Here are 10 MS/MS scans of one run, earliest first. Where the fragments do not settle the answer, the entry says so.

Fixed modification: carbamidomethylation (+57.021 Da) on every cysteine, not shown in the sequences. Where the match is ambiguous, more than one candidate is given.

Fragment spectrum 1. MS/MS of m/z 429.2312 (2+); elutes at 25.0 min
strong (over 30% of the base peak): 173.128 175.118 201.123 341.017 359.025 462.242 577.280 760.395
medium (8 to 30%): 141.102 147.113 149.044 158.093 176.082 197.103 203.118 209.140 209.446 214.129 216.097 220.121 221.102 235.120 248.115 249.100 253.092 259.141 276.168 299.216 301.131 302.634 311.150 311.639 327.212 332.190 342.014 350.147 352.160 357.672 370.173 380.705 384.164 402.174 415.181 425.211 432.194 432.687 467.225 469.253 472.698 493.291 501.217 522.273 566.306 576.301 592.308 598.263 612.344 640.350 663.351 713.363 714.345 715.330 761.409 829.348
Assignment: PPASNMLK
Posterior probability: 90%
Monoisotopic mass: 856.4477 Da
Peak assignments: {"147.113": "y1", "380.705": "y7²⁺", "467.225": "b5", "592.308": "y5", "598.263": "b6", "663.351": "y6", "760.395": "y7"}

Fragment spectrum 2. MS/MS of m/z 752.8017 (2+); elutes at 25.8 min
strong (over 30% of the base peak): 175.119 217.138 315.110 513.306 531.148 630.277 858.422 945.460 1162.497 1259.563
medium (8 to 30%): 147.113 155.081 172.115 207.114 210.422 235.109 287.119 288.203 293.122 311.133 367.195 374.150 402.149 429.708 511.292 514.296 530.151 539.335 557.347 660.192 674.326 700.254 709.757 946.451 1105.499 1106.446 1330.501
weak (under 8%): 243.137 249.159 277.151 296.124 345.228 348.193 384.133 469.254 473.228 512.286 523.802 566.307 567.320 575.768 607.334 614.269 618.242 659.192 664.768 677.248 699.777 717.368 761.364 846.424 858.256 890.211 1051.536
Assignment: AYLEEECPATLR with an iron(III) ion in place of three protons (+52.911 Da); the site is not settled
Posterior probability: 90%
Peak assignments: {"175.119": "y1", "207.114": "a2", "235.109": "b2", "288.203": "y2", "348.193": "b3", "530.151": "b4", "539.335": "y5-H2O", "557.347": "y5", "659.192": "b5", "717.368": "y6", "846.424": "y7", "1330.501": "b11"}

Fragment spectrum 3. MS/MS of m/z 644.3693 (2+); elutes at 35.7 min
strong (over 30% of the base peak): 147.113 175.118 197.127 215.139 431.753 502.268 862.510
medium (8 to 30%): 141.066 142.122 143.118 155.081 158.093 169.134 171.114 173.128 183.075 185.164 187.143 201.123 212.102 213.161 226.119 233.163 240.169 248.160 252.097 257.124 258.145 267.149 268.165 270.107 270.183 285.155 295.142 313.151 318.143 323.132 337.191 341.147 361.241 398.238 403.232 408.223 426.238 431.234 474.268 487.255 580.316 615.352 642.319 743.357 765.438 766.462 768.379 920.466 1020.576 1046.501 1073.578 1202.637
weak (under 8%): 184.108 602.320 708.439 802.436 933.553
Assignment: LTAS[-18.0106]APGYLAITK
Posterior probability: 45%
Close rivals: LT[-18.0106]ASAPGYLAITK, 30%
Peak assignments for the first candidate: {"147.113": "y1", "187.143": "a2", "197.127": "b2-H2O", "212.102": "int AS[-18.0106]A", "215.139": "b2", "226.119": "int APG", "248.160": "y2", "268.165": "b3-H2O", "295.142": "int S[-18.0106]APG", "313.151": "int TAS[-18.0106]A", "318.143": "int PGY", "337.191": "b4-H2O", "361.241": "y3", "398.238": "a5", "408.223": "b5-H2O", "426.238": "b5", "431.753": "y8²⁺", "502.268": "int PGYLA", "580.316": "b7", "615.352": "int PGYLAI", "708.439": "y6", "765.438": "y7", "862.510": "y8", "933.553": "y9", "1073.578": "y11"}

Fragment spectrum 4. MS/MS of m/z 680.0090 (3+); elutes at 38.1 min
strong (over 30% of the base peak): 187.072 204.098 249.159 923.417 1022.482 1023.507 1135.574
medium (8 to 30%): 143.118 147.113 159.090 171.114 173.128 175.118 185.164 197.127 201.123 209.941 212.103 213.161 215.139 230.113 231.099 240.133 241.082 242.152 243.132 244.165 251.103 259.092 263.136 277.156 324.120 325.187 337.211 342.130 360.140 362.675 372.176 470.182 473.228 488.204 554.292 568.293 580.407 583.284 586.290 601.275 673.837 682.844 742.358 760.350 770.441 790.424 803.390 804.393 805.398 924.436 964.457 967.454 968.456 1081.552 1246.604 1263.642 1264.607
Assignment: KQGGSQSSYVLQTEELVAN
Posterior probability: 90%
Monoisotopic mass: 2037.0015 Da
Peak assignments: {"187.072": "y2-NH3", "204.098": "y2", "240.133": "b2-NH3", "342.130": "int TEE-H2O", "360.140": "int TEE", "372.176": "b8-NH3²⁺", "568.293": "b11²⁺", "586.290": "b6", "673.837": "b13-H2O²⁺", "682.844": "b13²⁺", "742.358": "b8-H2O", "760.350": "b8", "923.417": "b9", "1022.482": "b10", "1135.574": "b11", "1246.604": "b12-NH3", "1263.642": "b12"}

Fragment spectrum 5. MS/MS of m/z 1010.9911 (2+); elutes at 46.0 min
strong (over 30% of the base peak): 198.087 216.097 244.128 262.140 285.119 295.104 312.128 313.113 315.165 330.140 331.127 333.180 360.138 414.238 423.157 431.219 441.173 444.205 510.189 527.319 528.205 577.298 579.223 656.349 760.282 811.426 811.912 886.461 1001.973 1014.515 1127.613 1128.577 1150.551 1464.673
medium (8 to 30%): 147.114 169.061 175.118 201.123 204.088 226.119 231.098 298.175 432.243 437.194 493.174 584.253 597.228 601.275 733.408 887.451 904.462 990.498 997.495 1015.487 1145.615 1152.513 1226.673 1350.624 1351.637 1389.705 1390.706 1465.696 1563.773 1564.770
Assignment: QGGSQSSYVLQTEELVAN[-17.0265]K
Posterior probability: 75%
Peak assignments: {"147.114": "y1", "169.061": "b2-NH3", "226.119": "y2-H2O", "244.128": "y2", "312.128": "b4-H2O", "313.113": "b4-NH3", "315.165": "y3", "330.140": "b4", "360.138": "int TEE", "414.238": "y4", "441.173": "b5-NH3", "527.319": "y5", "528.205": "b6-NH3", "656.349": "y6", "886.461": "y8", "997.495": "y9-NH3", "1001.973": "prec-H2O²⁺", "1014.515": "y9", "1127.613": "y10", "1226.673": "y11", "1389.705": "y12", "1390.706": "y12 13C", "1563.773": "y14", "1564.770": "y14 13C"}

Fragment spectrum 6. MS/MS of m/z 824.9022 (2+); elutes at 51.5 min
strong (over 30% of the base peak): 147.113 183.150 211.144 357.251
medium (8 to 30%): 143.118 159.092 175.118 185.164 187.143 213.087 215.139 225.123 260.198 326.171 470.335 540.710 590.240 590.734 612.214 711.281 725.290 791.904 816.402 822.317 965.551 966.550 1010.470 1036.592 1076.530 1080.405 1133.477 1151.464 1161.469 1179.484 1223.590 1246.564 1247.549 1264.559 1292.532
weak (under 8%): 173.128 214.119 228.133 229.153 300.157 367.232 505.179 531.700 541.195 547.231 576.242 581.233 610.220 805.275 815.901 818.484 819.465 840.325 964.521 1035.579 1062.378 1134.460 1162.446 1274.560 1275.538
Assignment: ELGICPDDAAVIPIK plus a calcium ion in place of two protons (+37.947 Da), site not determined
Posterior probability: 90%
Peak assignments: {"147.113": "y1", "215.139": "a2", "225.123": "b2-H2O", "260.198": "y2", "300.157": "b3", "357.251": "y3", "470.335": "y4", "805.275": "b7-H2O", "815.901": "prec-H2O²⁺", "816.402": "prec-NH3²⁺", "1062.378": "b10-H2O", "1076.530": "y10", "1080.405": "b10", "1161.469": "b11-H2O", "1179.484": "b11", "1264.559": "a12", "1274.560": "b12-H2O", "1292.532": "b12"}

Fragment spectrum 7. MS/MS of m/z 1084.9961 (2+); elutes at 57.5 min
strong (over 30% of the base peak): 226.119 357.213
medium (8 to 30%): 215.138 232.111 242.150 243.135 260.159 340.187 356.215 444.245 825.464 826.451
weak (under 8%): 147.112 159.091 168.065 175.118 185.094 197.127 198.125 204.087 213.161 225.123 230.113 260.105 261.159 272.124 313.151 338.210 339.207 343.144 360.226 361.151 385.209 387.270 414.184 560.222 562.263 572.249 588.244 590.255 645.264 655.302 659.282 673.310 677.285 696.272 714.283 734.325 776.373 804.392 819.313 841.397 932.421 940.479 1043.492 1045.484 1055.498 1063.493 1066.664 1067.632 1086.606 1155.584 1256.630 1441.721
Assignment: CVTAGTSCLISGWGSTSSPQL
Posterior probability: 90%
Monoisotopic mass: 2167.9878 Da
Peak assignments: {"159.091": "imm. W", "198.125": "int PQ-CO", "226.119": "int PQ", "230.113": "int TAG", "232.111": "a2", "242.150": "y2-H2O", "243.135": "y2-NH3", "260.105": "b2", "260.159": "y2", "272.124": "int SSP", "313.151": "int SPQ", "340.187": "y3-NH3", "343.144": "b3-H2O", "357.213": "y3", "361.151": "b3", "414.184": "b4-H2O", "444.245": "y4", "562.263": "a6", "572.249": "b6-H2O", "590.255": "b6", "659.282": "b7-H2O", "677.285": "b7", "776.373": "y8", "819.313": "b8-H2O", "1045.484": "b10-H2O", "1063.493": "b10"}

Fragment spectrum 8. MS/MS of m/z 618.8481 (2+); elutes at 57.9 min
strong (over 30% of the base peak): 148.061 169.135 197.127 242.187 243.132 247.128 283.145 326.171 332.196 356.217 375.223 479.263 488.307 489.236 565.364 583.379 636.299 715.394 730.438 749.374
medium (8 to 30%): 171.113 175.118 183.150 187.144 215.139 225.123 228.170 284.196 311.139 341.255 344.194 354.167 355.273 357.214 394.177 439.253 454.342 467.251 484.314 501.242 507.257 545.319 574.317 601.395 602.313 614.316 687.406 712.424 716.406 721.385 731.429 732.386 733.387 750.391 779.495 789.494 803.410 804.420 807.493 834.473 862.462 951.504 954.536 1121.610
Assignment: FYT[-18.0106]IEILKVE
Posterior probability: 75%
Close rivals: FYTIE[-18.0106]ILKVE, 10%
Peak assignments for the first candidate: {"148.061": "y1", "247.128": "y2", "283.145": "a2", "311.139": "b2", "326.171": "int T[-18.0106]IE", "341.255": "int LKV", "356.217": "int IEI", "357.214": "y3-H2O", "375.223": "y3", "394.177": "b3", "439.253": "int T[-18.0106]IEI", "479.263": "a4", "484.314": "int EILK", "488.307": "y4", "489.236": "int YT[-18.0106]IE", "507.257": "b4", "545.319": "b9²⁺", "583.379": "y5-H2O", "601.395": "y5", "636.299": "b5", "712.424": "y6-H2O", "730.438": "y6", "749.374": "b6", "834.473": "a7", "862.462": "b7"}

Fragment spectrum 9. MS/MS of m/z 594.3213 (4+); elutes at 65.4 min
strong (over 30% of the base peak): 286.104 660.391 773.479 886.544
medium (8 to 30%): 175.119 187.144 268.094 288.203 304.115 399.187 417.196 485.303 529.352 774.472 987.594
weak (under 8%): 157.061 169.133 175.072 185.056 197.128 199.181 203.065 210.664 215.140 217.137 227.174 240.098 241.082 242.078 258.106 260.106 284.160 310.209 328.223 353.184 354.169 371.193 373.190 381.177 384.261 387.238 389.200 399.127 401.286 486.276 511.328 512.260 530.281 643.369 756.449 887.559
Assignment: STIIGESISRLFEFAGYDVLR selected as M+1
Posterior probability: 15%
Close rivals: LIDALVEEKLLSEETECLLR selected as M+1, 10%
Peak assignments for the first candidate: {"175.119": "y1", "284.160": "b3-H2O", "288.203": "y2", "353.184": "y6-NH3²⁺"}

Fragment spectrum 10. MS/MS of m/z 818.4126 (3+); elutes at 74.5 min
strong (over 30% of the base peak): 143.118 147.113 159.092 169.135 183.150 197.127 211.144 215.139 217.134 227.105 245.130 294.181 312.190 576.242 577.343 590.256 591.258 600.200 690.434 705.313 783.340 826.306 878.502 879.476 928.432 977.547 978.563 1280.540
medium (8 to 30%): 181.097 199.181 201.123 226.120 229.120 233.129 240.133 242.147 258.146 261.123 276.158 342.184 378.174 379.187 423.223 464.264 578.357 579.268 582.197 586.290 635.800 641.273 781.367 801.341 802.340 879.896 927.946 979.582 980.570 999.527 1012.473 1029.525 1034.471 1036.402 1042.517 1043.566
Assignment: AVVHGILMGVPVPFPIPEPDGCK + an aluminium ion in place of three protons (+23.958 Da) (site open)
Posterior probability: 40%
Peak assignments: {"143.118": "a2", "147.113": "y1", "294.181": "int PVP", "464.264": "b5", "576.242": "y5", "577.343": "b6", "690.434": "b7", "705.313": "int PFPIPE[+23.9581]", "826.306": "y7", "878.502": "b9", "977.547": "b10", "1280.540": "y11"}

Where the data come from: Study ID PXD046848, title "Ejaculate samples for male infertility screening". Sample organism: Homo sapiens. The sample: material: whole ejaculate; clinical group: healthy normozoospermic fertile. For digestion, trypsin was used. Recorded on Q Exactive HF.